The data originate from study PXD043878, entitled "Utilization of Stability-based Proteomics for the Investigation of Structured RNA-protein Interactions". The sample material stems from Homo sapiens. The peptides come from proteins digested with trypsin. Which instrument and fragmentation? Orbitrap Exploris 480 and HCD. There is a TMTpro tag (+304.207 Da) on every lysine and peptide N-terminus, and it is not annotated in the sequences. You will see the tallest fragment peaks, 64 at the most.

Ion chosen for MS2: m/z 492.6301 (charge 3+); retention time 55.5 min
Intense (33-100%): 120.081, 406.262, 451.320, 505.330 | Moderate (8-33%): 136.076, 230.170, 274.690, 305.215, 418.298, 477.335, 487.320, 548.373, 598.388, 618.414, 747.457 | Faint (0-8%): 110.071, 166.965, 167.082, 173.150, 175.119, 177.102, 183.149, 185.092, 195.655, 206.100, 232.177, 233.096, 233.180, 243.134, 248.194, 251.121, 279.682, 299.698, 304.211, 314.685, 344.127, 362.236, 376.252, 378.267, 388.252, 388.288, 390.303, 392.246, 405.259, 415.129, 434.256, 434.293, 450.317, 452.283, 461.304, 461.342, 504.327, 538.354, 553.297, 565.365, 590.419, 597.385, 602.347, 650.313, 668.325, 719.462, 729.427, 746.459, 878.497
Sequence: TVIEMFK
Confidence: near certain, 99%
Monoisotopic mass: 1474.8715 Da; Error: -2.0 ppm; Intensity explained: 68%; Protein match: Histone-lysine N-methyltransferase EHMT1 (EHMT1, Q9H9B1); Organism: Homo sapiens; Measured neutral mass: 1474.868 Da; Residues whose order the peaks leave open: none
Interpreted peaks: 120.081 = immonium F; 243.134 = internal IE; 299.698 = y2^2+; 305.215 = tag ion; 378.267 = a1; 406.262 = b1; 434.293 = y1-17; 451.320 = y1; 477.335 = a2; 487.320 = b2-18; 505.330 = b2; 590.419 = a3; 598.388 = y2; 618.414 = b3; 719.462 = a4; 729.427 = y3; 747.457 = b4; 878.497 = b5